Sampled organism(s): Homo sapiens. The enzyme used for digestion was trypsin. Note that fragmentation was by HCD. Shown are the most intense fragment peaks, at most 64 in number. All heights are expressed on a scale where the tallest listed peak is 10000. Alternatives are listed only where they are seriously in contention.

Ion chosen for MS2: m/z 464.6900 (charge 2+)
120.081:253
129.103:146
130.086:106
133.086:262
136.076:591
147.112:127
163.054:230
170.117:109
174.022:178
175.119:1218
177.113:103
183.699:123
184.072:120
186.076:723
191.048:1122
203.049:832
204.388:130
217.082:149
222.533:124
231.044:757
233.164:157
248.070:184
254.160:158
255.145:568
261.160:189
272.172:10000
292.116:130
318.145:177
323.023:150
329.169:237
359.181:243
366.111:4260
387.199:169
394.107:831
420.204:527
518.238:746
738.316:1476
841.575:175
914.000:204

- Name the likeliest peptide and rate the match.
  (+43.01)-M(+15.99)GYMDPR (confidence 90%)

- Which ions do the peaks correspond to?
  y1+ +R 175.119, y2+ +P 272.172, y3+ +D 387.199, y4+ +M 518.238, b1+ +(+43.01)-M(+15.99) 191.048, b2+ +G 248.070, y2-H2O+ 254.160, y2-NH3+ 255.145, b2-CH4SO+ 184.072, a1+ 163.054, immonium Y 136.076

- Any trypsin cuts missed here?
  The peptide contains none.